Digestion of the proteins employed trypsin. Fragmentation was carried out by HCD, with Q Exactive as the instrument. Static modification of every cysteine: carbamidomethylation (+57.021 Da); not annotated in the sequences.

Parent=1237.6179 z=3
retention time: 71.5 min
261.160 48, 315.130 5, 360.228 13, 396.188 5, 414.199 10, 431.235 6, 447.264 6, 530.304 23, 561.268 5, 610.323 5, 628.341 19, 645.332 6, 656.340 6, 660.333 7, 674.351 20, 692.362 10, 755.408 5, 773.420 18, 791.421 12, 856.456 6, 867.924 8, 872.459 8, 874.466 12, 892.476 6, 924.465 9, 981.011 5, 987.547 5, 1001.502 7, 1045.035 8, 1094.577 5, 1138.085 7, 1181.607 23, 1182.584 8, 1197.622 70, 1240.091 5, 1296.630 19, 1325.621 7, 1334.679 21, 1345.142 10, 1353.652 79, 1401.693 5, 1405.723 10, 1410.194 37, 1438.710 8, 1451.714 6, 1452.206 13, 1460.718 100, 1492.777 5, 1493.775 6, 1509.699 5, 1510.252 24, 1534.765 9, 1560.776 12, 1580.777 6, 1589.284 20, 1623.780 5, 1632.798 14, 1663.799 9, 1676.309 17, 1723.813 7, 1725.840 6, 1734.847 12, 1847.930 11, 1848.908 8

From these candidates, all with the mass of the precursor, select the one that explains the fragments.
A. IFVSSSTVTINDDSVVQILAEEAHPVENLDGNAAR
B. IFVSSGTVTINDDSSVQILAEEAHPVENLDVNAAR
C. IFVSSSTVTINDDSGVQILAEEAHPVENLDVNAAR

Chosen: B (IFVSSGTVTINDDSSVQILAEEAHPVENLDVNAAR).

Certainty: secure, 99%
Peak assignments:
- 261.160: b2
- 360.228: b3
- 431.235: y4
- 447.264: b4
- 530.304: y5
- 645.332: y6
- 674.351: b7-H2O
- 692.362: b7
- 773.420: b8-H2O
- 791.421: b8
- 867.924: y16++
- 872.459: y8
- 874.466: b9-H2O
- 892.476: b9
- 924.465: y17++
- 981.011: y18++
- 987.547: b10-H2O
- 1001.502: y9
- 1045.035: y19++
- 1094.577: y20++
- 1138.085: y21++
- 1181.607: y22++
- 1197.622: y11
- 1296.630: y24++
- 1334.679: y12
- 1345.142: y25-NH3++
- 1353.652: y25++
- 1401.693: y26-NH3++
- 1405.723: y13
- 1410.194: y26++
- 1451.714: y27-H2O++
- 1452.206: y27-NH3++
- 1460.718: y27++
- 1510.252: y28++
- 1534.765: y14
- 1560.776: y29++
- 1580.777: y30-NH3++
- 1589.284: y30++
- 1623.780: y31-H2O++
- 1632.798: y31++
- 1663.799: y15
- 1676.309: y32++
- 1725.840: y33++
- 1734.847: y16
- 1847.930: y17